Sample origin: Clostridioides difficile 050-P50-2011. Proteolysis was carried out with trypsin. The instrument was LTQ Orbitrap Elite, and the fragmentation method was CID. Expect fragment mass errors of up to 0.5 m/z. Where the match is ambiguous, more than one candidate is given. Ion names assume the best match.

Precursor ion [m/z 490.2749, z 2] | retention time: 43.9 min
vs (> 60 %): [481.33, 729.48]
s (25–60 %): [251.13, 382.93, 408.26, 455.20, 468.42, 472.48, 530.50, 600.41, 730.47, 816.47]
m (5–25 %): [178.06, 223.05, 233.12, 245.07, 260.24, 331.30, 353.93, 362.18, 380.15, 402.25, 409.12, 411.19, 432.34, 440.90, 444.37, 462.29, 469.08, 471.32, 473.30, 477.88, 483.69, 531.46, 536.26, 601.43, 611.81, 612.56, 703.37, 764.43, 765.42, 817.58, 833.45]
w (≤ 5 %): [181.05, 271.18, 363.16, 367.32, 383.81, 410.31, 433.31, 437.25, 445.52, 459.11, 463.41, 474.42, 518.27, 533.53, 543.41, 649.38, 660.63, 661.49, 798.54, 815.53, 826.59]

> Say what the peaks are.
260.24 -> y2, 331.30 -> y3, 444.37 -> y4, 543.41 -> y5, 600.41 -> y6, 729.48 -> y7, 816.47 -> y8, 251.13 -> b2, 380.15 -> b3, 437.25 -> b4, 536.26 -> b5, 649.38 -> b6, 833.45 -> b8, 798.54 -> y8-H2O, 233.12 -> b2-H2O, 362.18 -> b3-H2O, 518.27 -> b5-H2O, 815.53 -> b8-H2O, 223.05 -> a2, 481.33 -> parent-H2O++, 445.52 -> y4 isotope, 601.43 -> y6 isotope, 730.47 -> y7 isotope, 817.58 -> y8 isotope

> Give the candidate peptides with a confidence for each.
  YSEGVLAIK	99%

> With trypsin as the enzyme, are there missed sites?
No, none.

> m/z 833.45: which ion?
Peak m/z 833.45 -> b8: the first 8 residues (YSEGVLAI), charge 1+.

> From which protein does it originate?
Sodium:alanine symporter (SAMEA1402366_01081, A0AB74R129), residues 109 to 117; number of other genes with the same peptide: 3.